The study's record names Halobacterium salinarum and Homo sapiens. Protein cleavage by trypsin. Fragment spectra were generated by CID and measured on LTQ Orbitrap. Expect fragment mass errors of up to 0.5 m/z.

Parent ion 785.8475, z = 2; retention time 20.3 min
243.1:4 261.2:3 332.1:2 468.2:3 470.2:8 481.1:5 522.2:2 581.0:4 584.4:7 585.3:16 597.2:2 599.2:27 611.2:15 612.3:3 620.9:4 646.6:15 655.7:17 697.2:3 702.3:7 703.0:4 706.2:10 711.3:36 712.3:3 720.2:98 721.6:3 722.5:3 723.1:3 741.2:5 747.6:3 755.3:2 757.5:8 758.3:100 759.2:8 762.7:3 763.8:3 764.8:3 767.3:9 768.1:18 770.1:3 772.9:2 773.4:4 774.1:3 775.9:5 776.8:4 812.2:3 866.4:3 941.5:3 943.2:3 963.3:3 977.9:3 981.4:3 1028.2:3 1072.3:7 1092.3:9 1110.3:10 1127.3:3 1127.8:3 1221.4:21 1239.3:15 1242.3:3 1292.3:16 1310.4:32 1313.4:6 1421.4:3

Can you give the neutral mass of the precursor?
1569.680 Da, i.e. (m/z − 1.00728) × 2.

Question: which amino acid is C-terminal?
That is leucine or isoleucine (L/I).

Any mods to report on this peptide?
No.

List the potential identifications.
EQAGIEHTDEEAEL 99%

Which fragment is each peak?
332.1: y3 +AEL
943.2: y8
1072.3: y9 +E
1242.3: y11 +GI
1313.4: y12 +A
866.4: b8
981.4: b9 +D
1110.3: b10 +E
1239.3: b11 +E
1310.4: b12 +A
655.7: b12^2+
720.2: b13^2+ +E
243.1: y2-18
481.1: b5-18
611.2: b6-17
963.3: b9-18
1092.3: b10-18
1221.4: b11-18
1292.3: b12-18
1421.4: b13-18
711.3: b13-18^2+
612.3: b6-17 isotope

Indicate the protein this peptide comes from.
Alanine--tRNA ligase (alaS, Q9HN24, Halobacterium salinarum), residues 283 to 296.

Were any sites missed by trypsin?
Count: 0.

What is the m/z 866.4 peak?
m/z 866.4 is labelled b8, which refers to the first 8 residues (EQAGIEHT), charge 1+.